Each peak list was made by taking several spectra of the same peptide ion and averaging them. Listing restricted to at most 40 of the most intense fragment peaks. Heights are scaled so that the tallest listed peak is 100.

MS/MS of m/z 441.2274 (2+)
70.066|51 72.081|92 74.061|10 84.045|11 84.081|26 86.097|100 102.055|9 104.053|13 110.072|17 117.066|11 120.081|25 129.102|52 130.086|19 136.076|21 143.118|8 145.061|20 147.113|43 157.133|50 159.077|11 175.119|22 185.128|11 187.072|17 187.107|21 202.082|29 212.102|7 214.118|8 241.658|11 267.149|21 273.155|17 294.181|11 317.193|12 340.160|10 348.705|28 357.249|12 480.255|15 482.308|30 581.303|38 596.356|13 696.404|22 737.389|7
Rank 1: SGGVTF(ox)AAR
Match probability: 0.99
Modified residues: oxidation on F6
Chemical formula: C37H60N12O13
Monoisotopic mass: 880.4403 Da
Matched intensity: 30%
Backbone bonds with an ion: 6 of 8
Protein match: Large ribosomal subunit protein uL4 (rplD, P60723)
Protein positions: 80-88
Protein's organism: Escherichia coli
Peak annotations: 72.081 imm V | 581.303 y5 | 202.082 b3 | 120.081 imm F | 175.119 y1 | 145.061 b2 | 480.255 y4 | 317.193 y3 | 117.066 a2 | 74.061 imm T | 214.118 int GGV | 737.389 y7

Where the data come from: Sample: Escherichia coli. The peptide ions were fragmented by HCD.